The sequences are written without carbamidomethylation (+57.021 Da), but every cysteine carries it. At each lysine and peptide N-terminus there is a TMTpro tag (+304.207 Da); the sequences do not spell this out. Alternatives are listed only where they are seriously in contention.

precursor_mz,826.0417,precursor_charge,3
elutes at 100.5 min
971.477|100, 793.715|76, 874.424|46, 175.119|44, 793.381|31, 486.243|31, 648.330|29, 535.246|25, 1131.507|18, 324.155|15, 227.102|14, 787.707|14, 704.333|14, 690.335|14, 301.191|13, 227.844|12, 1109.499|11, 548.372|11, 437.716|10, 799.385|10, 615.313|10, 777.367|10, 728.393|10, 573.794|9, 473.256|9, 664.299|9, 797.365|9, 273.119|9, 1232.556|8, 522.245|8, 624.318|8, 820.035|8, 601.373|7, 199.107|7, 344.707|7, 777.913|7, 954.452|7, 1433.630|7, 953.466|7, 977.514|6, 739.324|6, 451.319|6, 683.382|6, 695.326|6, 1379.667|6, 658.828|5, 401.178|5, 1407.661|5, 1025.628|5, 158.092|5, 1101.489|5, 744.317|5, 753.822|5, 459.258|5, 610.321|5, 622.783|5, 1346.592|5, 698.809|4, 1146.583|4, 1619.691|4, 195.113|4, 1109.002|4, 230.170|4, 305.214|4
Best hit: RAS(ph)SAGESNTCPPEIGTSDR 95%
Elemental formula: C89[13C]7H160N29[15N]2O41PS
Calculated monoisotopic mass: 2475.1022 Da
Mass error: +0.4 ppm
Intensity explained: 76%
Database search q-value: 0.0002
Source protein: Pleckstrin homology domain-containing family G member 1 (PLEKHG1, Q9ULL1)
Protein positions: 608-627
Protein's organism: Homo sapiens
Precursor neutral mass: 2475.103 Da
Order not fixed by the main ion series: R1-A5, G6-E7, G16-D19
Peaks accounted for:
971.477: y9
793.715: p-H3PO4+++ iso1
874.424: y8
175.119: y1
793.381: p-H3PO4+++
486.243: y9++
648.330: y6
535.246: y5
1131.507: y10
324.155: internal PPE
227.102: internal PE
704.333: b11-H3PO4++
301.191: b3-H3PO4++
437.716: y8++
777.367: y7
573.794: b9-H3PO4++
473.256: b7-H3PO4++
664.299: b10-H2O++
273.119: y2-NH3
1232.556: y11
522.245: b7++
624.318: b10-H3PO4++
820.035: p-H2O+++
601.373: b3-H3PO4
199.107: internal PE-CO
344.707: b4-H3PO4++
954.452: y9-NH3
1433.630: y13
953.466: y9-H2O
1407.661: b11-H3PO4
158.092: y1-NH3
744.317: b11-H2O++
622.783: b9++
1346.592: y12
1146.583: b9-H3PO4
1619.691: y15
195.113: internal PP
305.214: whole tag

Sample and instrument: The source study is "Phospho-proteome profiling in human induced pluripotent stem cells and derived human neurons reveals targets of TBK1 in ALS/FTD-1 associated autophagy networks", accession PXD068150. Organism(s): Homo sapiens. Sample details: method: TMTpro 18-plex, Orbitrap HCD MS2. Peptides were generated by digestion with trypsin. Frag. method: HCD.